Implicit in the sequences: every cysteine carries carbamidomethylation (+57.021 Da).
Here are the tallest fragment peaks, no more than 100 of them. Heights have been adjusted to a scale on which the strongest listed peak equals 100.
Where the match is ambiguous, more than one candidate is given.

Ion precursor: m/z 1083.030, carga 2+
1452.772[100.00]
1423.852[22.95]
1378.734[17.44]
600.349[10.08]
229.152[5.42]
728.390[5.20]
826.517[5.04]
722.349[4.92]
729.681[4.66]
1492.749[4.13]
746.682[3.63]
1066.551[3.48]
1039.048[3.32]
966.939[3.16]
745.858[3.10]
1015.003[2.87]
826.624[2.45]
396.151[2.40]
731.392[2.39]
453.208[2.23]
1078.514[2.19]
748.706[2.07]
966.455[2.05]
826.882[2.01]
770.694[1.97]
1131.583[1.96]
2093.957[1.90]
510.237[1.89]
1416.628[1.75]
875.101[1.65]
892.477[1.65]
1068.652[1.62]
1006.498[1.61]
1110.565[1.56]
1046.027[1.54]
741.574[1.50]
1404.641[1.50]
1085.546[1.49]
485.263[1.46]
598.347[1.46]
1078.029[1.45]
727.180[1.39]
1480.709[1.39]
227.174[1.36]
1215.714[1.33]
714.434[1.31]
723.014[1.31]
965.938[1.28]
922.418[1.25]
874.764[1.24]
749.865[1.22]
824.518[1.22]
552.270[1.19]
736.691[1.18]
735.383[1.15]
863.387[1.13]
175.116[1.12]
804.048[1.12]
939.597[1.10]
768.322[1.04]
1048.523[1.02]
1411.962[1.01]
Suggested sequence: ELLMAGIEEDTASFNGIGAAR
Confidence: 60%
Ions assigned:
175.116 → y1
728.390 → b7
892.477 → y9

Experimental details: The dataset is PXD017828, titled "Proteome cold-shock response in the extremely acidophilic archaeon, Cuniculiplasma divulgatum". The sample originates from Cuniculiplasma divulgatum. Sample details: strain: S5 (JCM 30642T); material: cells; medium: modified DSMZ medium 88. Peptides were produced with trypsin as the protease.